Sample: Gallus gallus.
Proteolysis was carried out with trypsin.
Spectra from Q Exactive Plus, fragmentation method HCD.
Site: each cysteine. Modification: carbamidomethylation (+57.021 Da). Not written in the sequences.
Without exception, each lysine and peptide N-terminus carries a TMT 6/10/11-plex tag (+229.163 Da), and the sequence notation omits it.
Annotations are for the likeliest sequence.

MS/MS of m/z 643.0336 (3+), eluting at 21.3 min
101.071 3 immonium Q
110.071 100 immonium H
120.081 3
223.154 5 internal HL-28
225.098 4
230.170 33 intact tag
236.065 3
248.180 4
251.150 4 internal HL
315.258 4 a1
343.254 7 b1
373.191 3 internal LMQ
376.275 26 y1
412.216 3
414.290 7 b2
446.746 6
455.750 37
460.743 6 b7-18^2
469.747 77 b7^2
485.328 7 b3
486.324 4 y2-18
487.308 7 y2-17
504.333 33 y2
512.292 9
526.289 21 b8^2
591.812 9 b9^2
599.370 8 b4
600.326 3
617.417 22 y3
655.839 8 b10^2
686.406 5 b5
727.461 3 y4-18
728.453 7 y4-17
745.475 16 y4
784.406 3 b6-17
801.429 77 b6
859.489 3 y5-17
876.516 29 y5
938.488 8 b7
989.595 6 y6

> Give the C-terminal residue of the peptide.
K, that is, lysine.

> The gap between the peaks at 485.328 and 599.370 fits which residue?
Gap 114.042: asparagine (N), residue mass 114.043.

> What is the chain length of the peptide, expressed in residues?
Residues: 13.

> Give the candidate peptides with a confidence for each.
LAANSDHLMQIQK (confidence 0.99)

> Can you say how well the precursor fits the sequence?
With a calculated m/z of 643.0327, the error comes to +1.4 ppm.

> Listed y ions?
y1, y2, y3, y4, y5 and y6.

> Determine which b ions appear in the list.
b1, b2, b3, b4, b5, b6, b7, b8, b9 and b10.

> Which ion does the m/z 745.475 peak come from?
m/z 745.475 is identified as y4, representing the last 4 residues (QIQK), charge 1+.